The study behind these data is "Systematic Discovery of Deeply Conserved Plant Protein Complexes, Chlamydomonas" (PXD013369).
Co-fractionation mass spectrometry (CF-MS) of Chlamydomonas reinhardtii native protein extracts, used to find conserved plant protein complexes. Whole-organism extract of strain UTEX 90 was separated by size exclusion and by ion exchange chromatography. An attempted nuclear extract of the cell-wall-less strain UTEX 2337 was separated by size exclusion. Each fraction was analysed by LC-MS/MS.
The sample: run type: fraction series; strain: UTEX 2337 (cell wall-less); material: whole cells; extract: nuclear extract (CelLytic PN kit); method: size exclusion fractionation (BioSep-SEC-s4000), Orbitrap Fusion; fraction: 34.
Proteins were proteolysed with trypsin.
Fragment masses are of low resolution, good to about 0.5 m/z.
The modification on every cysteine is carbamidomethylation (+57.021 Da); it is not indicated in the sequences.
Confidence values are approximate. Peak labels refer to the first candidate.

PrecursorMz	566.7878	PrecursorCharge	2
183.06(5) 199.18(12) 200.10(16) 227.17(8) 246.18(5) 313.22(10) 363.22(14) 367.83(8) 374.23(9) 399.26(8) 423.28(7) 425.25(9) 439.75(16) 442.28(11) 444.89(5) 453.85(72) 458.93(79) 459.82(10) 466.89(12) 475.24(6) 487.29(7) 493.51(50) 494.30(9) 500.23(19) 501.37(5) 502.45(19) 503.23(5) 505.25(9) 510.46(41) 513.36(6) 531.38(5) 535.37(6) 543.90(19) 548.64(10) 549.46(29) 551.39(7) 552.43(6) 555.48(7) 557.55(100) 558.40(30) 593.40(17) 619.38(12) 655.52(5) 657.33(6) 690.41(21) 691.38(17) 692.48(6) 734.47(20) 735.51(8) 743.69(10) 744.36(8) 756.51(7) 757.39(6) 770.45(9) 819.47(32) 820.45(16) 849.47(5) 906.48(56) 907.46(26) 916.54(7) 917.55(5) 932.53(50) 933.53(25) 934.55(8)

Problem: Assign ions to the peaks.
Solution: 363.22 (y3 +STR), 500.23 (y4 +H), 734.47 (y6 +YA), 367.83 (y6++), 849.47 (y7 +D), 425.25 (y7++), 906.48 (y8 +G), 453.85 (y8++), 510.46 (y9++ +L), 227.17 (b2 +LL), 399.26 (b4 +GD), 770.45 (b7 +YAH), 199.18 (a2), 557.55 (prec-H2O++), 501.37 (y4 iso1), 735.51 (y6 iso1), 907.46 (y8 iso1)

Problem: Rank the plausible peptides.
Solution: LLGDYAHSTR
Estimated probability: 99%

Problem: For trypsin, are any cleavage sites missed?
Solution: Missed cleavages: none.

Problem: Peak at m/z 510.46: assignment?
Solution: The ion y9++ gives the peak at m/z 510.46; it corresponds to the last 9 residues (LGDYAHSTR), charge 2+.

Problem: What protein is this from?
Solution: RRM domain-containing protein (CHLRE_10g439700v5, A8IIL8), residues 324 to 333.

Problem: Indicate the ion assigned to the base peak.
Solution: The signal at m/z 557.55 corresponds to prec-H2O++, namely the whole peptide after loss of water.